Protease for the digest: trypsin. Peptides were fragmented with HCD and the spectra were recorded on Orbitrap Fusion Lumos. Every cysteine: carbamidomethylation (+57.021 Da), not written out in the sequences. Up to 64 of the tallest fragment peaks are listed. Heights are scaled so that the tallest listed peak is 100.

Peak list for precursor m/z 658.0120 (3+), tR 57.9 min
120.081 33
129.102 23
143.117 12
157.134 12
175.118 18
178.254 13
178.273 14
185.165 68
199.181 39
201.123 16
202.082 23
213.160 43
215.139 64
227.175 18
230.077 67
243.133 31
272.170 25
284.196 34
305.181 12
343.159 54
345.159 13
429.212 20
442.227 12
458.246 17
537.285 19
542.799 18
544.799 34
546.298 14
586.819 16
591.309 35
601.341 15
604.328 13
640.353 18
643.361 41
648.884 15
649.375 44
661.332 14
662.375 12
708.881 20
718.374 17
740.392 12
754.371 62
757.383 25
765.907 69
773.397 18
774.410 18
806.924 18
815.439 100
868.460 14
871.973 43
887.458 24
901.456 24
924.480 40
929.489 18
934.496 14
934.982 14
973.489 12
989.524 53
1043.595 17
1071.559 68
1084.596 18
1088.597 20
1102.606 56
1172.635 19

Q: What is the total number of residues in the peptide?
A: 17 amino acid residues.

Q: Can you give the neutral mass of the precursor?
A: Taking the proton mass 1.00728 off the m/z and then multiplying by 3 gives 1971.014 Da.

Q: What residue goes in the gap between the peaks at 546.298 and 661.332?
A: The match is aspartate (D): gap 115.034, residue mass 115.027.

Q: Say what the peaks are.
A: y1 = 175.118, a2 = 202.082, b2 = 230.077, b3 = 343.159, VNM internal = 345.159, b4 = 442.227, y9 2+ = 537.285, y4 = 546.298, y10 2+ = 586.819, y11 2+ = 643.361, y5 = 661.332, y12 2+ = 708.881, y6-NH3 = 757.383, y13 2+ = 765.907, y6 = 774.410, y14-NH3 2+ = 806.924, y14 2+ = 815.439, y15 2+ = 871.973, y16 2+ = 929.489, y10 = 1172.635

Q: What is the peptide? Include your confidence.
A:
* NDIVNMLVGNKIDKENR (very strong, 99%)

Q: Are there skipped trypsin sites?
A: n = 2; after K11 and K14.